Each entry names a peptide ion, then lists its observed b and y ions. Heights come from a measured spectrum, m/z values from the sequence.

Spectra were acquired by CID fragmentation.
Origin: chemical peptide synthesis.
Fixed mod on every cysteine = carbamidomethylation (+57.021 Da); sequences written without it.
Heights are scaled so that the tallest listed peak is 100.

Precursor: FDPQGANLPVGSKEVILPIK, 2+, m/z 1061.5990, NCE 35
(357.250 3.0) [y3];
(470.334 2.0) [y4];
(583.418 1.0) [y5];
(817.996 3.0) [y16^2+];
(826.936 2.0) [b16^2+];
(843.400 7.0) [b8];
(930.551 100.0) [y18^2+];
(988.065 1.0) [y19^2+];
(1039.521 1.0) [b10];
(1083.677 3.0) [y10];
(1279.798 21.0) [y12];
(1392.882 3.0) [y13];
(1506.925 3.0) [y14];
(1652.864 1.0) [b16];
(1765.948 4.0) [b17]

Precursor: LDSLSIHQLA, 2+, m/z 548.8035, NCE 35
(203.139 3.0) [y2];
(229.118 14.1) [b2];
(316.150 8.1) [b3];
(331.198 3.0) [y3];
(383.708 11.1) [b7^2+];
(391.232 1.0) [y7^2+];
(429.234 7.1) [b4];
(434.748 12.1) [y8^2+];
(447.738 16.2) [b8^2+];
(468.257 29.3) [y4];
(492.261 5.1) [y9^2+];
(504.280 100.0) [b9^2+];
(516.266 5.1) [b5];
(581.341 15.1) [y5];
(629.350 5.1) [b6];
(668.373 36.4) [y6];
(766.409 4.0) [b7];
(781.457 8.1) [y7];
(868.489 38.4) [y8];
(894.468 18.2) [b8];
(983.516 5.1) [y9];
(1007.552 3.0) [b9]

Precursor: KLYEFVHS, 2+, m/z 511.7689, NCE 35
(242.186 6.0) [b2];
(243.109 15.0) [y2];
(245.126 2.0) [y4^2+];
(267.650 3.0) [b4^2+];
(309.648 4.0) [y5^2+];
(341.184 1.0) [b5^2+];
(342.177 5.0) [y3];
(391.179 3.0) [y6^2+];
(405.250 9.0) [b3];
(447.721 5.0) [y7^2+];
(459.248 100.0) [b7^2+];
(489.246 34.0) [y4];
(534.292 9.0) [b4];
(618.288 7.0) [y5];
(681.361 4.0) [b5];
(780.429 42.0) [b6];
(781.352 77.0) [y6];
(894.436 51.0) [y7]

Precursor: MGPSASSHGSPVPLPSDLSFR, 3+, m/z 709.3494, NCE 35
(406.671 1.0) [b9^2+];
(409.219 1.0) [y3];
(411.211 28.0) [y7^2+];
(444.191 2.0) [b5];
(450.187 2.0) [b10^2+];
(467.753 2.0) [y8^2+];
(498.714 7.0) [b11^2+];
(516.280 100.0) [y9^2+];
(522.303 5.0) [y4];
(548.248 49.0) [b12^2+];
(596.774 17.0) [b13^2+];
(614.340 16.0) [y11^2+];
(618.255 7.0) [b7];
(637.330 3.0) [y5];
(653.316 35.0) [b14^2+];
(686.367 2.0) [y13^2+];
(724.362 5.0) [y6];
(755.314 2.0) [b8];
(798.412 3.0) [y15^2+];
(802.872 4.0) [b17^2+];
(821.415 97.0) [y7];
(841.928 9.0) [y16^2+];
(859.414 2.0) [b18^2+];
(877.447 5.0) [y17^2+];
(899.368 16.0) [b10];
(920.963 1.0) [y18^2+];
(934.499 4.0) [y8];
(969.489 5.0) [y19^2+];
(998.000 10.0) [y20^2+];
(1031.552 74.0) [y9];
(1095.489 75.0) [b12];
(1227.673 1.0) [y11];
(1305.626 7.0) [b14]

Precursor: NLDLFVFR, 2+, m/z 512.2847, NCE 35
(175.119 1.0) [y1];
(228.134 27.0) [b2];
(322.187 12.0) [y2];
(343.161 12.0) [b3];
(421.256 16.0) [y3];
(455.263 4.0) [y7^2+];
(456.245 17.0) [b4];
(568.324 36.0) [y4];
(603.314 9.0) [b5];
(681.408 23.0) [y5];
(702.382 7.0) [b6];
(796.435 100.0) [y6];
(849.451 2.0) [b7]

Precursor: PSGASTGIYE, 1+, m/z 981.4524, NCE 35
(311.124 6.0) [y2];
(313.151 12.0) [b4];
(400.183 9.0) [b5];
(424.208 2.0) [y3];
(481.229 1.0) [y4];
(501.230 6.0) [b6];
(558.252 9.0) [b7];
(582.277 6.0) [y5];
(669.309 12.0) [y6];
(671.336 86.0) [b8];
(740.346 2.0) [y7];
(797.368 11.0) [y8];
(834.399 100.0) [b9];
(884.400 3.0) [y9]

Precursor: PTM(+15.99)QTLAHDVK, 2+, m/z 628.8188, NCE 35
(199.108 3.7) [b2];
(246.181 51.9) [y2];
(341.698 40.7) [y6^2+];
(346.143 11.1) [b3];
(361.208 29.6) [y3];
(474.202 22.2) [b4];
(498.267 25.9) [y4];
(506.232 85.2) [b9^2+];
(529.769 37.0) [y9^2+];
(555.766 29.6) [b10^2+];
(569.304 33.3) [y5];
(575.249 14.8) [b5];
(580.292 44.4) [y10^2+];
(682.388 22.2) [y6];
(688.333 11.1) [b6];
(759.371 11.1) [b7];
(783.436 18.5) [y7];
(896.429 18.5) [b8];
(911.495 29.6) [y8];
(1011.456 100.0) [b9];
(1058.530 14.8) [y9];
(1110.525 22.2) [b10];
(1159.578 7.4) [y10]

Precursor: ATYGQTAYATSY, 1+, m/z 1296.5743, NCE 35
(441.198 2.0) [y4];
(521.235 16.3) [b5];
(604.261 30.6) [y5];
(622.283 16.3) [b6];
(675.298 77.5) [y6];
(693.320 42.8) [b7];
(776.346 28.6) [y7];
(856.384 87.7) [b8];
(904.405 8.2) [y8];
(927.421 100.0) [b9];
(961.426 18.4) [y9];
(1028.468 87.7) [b10];
(1115.500 85.7) [b11];
(1124.490 32.6) [y10];
(1225.537 4.1) [y11]

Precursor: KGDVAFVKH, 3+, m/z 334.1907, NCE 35
(156.077 27.3) [y1];
(192.124 5.5) [y3^2+];
(265.658 41.8) [y4^2+];
(284.172 12.7) [y2];
(301.151 12.7) [b3];
(350.711 27.3) [y6^2+];
(383.240 45.5) [y3];
(400.219 14.6) [b4];
(408.224 5.5) [y7^2+];
(436.735 100.0) [y8^2+];
(471.256 12.7) [b5];
(530.309 30.9) [y4];
(601.346 10.9) [y5];
(618.325 3.6) [b6]

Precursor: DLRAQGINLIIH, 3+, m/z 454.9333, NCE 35
(156.077 3.0) [y1];
(228.632 4.0) [b4^2+];
(229.118 4.0) [b2];
(248.168 1.0) [y4^2+];
(269.161 6.0) [y2];
(292.661 9.0) [b5^2+];
(305.190 16.0) [y5^2+];
(321.172 6.0) [b6^2+];
(361.732 6.0) [y6^2+];
(377.714 69.0) [b7^2+];
(382.245 35.0) [y3];
(385.219 5.0) [b3];
(390.242 7.0) [y7^2+];
(434.735 26.0) [b8^2+];
(489.790 2.0) [y9^2+];
(491.277 30.0) [b9^2+];
(495.329 20.0) [y4];
(547.819 5.0) [b10^2+];
(567.841 24.0) [y10^2+];
(584.315 8.0) [b5];
(604.362 3.0) [b11^2+];
(609.372 100.0) [y5];
(624.383 4.0) [y11^2+];
(641.337 16.0) [b6];
(722.456 1.0) [y6];
(754.421 13.0) [b7];
(779.477 6.0) [y7];
(868.464 3.0) [b8]